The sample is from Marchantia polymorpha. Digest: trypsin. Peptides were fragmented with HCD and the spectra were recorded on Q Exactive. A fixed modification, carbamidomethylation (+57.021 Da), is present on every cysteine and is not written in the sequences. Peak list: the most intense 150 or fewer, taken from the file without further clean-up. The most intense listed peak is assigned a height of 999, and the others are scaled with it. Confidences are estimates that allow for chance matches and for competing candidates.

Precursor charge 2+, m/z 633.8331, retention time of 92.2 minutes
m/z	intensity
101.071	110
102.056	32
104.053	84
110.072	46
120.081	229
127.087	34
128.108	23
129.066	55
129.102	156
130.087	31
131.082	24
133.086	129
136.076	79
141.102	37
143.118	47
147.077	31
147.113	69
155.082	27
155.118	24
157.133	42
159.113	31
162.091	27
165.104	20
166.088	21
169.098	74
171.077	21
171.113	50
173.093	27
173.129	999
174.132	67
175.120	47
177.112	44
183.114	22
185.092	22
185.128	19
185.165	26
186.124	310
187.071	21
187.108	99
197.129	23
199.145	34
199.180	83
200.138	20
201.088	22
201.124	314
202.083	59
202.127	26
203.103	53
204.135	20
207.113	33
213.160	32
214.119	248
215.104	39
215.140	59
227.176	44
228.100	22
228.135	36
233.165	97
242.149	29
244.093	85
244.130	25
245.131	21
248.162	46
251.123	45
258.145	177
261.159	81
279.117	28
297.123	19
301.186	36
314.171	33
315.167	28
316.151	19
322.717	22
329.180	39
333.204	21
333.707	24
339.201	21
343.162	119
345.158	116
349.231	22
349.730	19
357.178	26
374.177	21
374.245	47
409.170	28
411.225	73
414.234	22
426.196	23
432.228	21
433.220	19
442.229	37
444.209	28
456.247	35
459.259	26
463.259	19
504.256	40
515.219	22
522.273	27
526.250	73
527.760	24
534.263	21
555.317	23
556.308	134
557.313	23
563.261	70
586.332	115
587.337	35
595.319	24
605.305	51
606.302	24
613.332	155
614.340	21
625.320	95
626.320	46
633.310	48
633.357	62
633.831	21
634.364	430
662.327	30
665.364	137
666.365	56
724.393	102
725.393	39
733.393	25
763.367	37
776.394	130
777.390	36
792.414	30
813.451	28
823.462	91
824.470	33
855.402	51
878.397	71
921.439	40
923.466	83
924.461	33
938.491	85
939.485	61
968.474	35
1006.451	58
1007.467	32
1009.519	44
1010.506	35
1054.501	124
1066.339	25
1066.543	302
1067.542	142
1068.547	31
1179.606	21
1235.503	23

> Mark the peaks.
129.102 -> y(1)-H2O; 130.087 -> y(1)-NH3; 136.076 -> imm Y; 147.113 -> y(1); 173.129 -> a(2); 174.132 -> a(2) M+1; 183.114 -> b(2)-H2O; 201.124 -> b(2); 202.127 -> b(2) M+1; 242.149 -> LGA internal; 244.093 -> GAD internal; 248.162 -> y(2); 258.145 -> b(3); 301.186 -> a(4); 314.171 -> DVV internal; 329.180 -> b(4); 343.162 -> GADV internal; 357.178 -> LGAD internal; 411.225 -> y(3); 426.196 -> b(5)-H2O; 444.209 -> b(5); 526.250 -> y(4); 625.320 -> y(5); 626.320 -> y(5) M+1; 633.831 -> prec 2+; 724.393 -> y(6); 725.393 -> y(6) M+1; 823.462 -> y(7); 824.470 -> y(7) M+1; 938.491 -> y(8); 1009.519 -> y(9); 1066.543 -> y(10); 1067.542 -> y(10) M+1; 1068.547 -> y(10) M+2

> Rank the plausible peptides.
SLGADVVVDYTK
Confidence: 0.99
Looks chimeric with: NVMFYGPPGTGK (2+), giving 204.135 -> y(2); 214.119 -> b(2); 345.158 -> b(3); 459.259 -> y(5); 556.308 -> y(6); 613.332 -> y(7); 776.394 -> y(8); 923.466 -> y(9); 1054.501 -> y(10)